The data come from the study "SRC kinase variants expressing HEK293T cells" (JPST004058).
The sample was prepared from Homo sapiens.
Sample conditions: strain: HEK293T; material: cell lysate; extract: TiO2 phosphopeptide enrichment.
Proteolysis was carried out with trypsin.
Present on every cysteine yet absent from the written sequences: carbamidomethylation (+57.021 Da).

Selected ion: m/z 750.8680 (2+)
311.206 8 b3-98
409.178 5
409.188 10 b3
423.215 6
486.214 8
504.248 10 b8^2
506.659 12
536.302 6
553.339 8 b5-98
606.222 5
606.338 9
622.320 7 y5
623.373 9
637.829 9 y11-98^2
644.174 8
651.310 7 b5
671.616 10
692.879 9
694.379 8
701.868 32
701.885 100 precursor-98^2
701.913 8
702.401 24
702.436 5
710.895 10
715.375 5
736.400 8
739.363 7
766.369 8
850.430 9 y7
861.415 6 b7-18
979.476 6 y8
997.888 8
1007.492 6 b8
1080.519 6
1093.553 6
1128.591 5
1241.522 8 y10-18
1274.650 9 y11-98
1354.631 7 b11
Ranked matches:
1) KIS(+79.97)LEDIQAFEK 99%
Molecular formula: C64H106N15O24P; Monoisotopic mass: 1499.7273 Da; Precursor mass error: -3.9 ppm; Matched intensity: 48%; Bond coverage: 6 of 11; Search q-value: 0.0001